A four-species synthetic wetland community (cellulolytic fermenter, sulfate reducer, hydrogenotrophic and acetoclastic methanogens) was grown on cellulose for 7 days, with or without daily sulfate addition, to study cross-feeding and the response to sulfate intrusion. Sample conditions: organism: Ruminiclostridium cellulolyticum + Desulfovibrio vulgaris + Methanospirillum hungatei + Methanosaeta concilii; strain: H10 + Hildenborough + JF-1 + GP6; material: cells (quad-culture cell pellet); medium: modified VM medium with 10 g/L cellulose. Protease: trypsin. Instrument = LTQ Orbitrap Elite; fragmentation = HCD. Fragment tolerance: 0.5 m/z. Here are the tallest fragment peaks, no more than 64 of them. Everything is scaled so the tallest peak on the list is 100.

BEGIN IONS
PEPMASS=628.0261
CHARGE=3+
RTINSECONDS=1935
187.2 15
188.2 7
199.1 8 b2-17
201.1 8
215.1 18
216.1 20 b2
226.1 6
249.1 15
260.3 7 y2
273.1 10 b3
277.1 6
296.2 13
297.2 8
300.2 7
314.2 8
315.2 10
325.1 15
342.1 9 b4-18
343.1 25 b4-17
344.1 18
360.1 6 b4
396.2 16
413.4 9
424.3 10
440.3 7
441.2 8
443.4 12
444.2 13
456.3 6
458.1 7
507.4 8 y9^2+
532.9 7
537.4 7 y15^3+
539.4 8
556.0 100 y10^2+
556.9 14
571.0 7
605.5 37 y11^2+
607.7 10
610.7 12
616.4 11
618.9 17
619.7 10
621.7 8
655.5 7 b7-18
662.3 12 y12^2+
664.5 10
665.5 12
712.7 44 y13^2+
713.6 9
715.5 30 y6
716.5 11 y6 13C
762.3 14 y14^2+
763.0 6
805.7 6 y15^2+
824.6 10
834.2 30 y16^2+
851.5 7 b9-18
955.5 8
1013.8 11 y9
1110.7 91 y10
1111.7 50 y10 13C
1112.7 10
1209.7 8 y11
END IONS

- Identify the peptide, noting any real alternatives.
  TNGSVTIVPGIQPTKELK (99%)

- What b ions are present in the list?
  b2, b3 and b4.

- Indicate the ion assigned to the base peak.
  The peak at m/z 556.0 is assigned to y10^2+, which represents the last 10 residues (PGIQPTKELK), charge 2+.

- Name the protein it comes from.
  Cellulosome anchoring protein cohesin region (Ccel_0728, B8I7V0, Ruminiclostridium cellulolyticum), residues 860 to 877.